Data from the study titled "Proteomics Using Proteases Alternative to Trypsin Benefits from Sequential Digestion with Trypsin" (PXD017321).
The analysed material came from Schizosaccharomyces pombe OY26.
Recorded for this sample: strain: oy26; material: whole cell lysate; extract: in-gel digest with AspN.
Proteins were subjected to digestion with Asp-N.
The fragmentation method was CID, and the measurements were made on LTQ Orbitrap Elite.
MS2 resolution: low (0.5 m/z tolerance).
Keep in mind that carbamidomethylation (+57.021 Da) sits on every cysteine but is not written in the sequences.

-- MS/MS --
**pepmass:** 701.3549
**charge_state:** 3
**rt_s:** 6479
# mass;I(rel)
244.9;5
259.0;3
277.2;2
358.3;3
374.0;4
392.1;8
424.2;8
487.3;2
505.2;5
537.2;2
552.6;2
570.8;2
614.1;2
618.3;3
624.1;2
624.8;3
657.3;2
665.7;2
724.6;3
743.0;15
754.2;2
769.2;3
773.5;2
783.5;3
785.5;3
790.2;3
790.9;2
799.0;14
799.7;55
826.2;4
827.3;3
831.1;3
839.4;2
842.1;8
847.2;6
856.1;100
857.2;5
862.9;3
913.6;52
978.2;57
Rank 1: DTLAKEGIRLEEEIIDEE
Certainty: 90%
Mods: none
Elemental formula: C89H148N22O36
Explained intensity: 76%
Observed mass: 2101.043 Da
What each peak is: b15++ = 856.1, b17++ = 978.2, b14++ = 799.7, b16++ = 913.6, b13++ = 743.0, y3 = 392.1, y4 = 505.2, y3-H2O = 374.0, y5 = 618.3, y2-H2O = 259.0, y2 = 277.2, y4-H2O = 487.3, b11++ = 614.1